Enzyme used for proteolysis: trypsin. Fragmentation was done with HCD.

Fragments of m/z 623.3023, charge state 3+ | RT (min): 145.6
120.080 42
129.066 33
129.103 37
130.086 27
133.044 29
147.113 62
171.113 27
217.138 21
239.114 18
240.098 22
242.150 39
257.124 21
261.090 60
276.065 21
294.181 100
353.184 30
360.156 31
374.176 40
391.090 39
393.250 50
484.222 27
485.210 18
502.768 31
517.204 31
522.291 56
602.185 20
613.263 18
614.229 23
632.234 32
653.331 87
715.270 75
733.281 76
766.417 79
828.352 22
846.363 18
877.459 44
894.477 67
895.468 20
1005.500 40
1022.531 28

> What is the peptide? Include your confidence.
LGAC(cam)N(deam)DTLQQLMEVFK 98%

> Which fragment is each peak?
120.080	imm(F)
129.066	GA internal
129.103	y1-H2O
130.086	y1-NH3
133.044	imm(C(cam))
147.113	y1
171.113	b2
242.150	b3
257.124	QQ internal
261.090	ME internal
276.065	C(cam)N(deam) internal
294.181	y2
360.156	MEV internal
374.176	LME internal
391.090	C(cam)N(deam)D internal
393.250	y3
502.768	y8-H2O++
517.204	b5
522.291	y4
614.229	b6-H2O
632.234	b6
653.331	y5
715.270	b7-H2O
733.281	b7
766.417	y6
828.352	b8-H2O
846.363	b8
894.477	y7
1005.500	y8-NH3
1022.531	y8